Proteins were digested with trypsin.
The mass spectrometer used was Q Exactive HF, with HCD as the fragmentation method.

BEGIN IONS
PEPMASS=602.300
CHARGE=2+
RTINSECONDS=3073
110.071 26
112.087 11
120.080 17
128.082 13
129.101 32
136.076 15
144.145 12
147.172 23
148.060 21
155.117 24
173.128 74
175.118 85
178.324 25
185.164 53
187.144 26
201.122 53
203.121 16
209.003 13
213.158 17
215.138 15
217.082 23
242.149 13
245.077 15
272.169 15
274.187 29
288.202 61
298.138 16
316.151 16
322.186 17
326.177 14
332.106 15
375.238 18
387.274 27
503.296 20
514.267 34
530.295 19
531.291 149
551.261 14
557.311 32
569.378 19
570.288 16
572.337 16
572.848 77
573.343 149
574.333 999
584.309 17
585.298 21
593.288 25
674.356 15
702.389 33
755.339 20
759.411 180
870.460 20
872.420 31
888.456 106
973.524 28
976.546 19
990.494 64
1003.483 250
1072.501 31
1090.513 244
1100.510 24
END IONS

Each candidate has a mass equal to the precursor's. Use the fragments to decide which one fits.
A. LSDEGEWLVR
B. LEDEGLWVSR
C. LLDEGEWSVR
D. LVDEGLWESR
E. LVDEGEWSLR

(A)

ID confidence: 99%
Fragment ions: 1003.48 [y_8], 1090.51 [y_9], 759.41 [y_6], 573.34 [y_4], 888.46 [y_7], 175.12 [y_1], 173.13 [a_2], 201.12 [b_2], 702.39 [y_5], 1072.50 [y_9-18], 274.19 [y_2], 387.27 [y_3], 593.29 [precursor-18^2], 298.14 [b_3-18], 316.15 [b_3], 332.11 [internal SDE], 112.09 [R-17 immonium]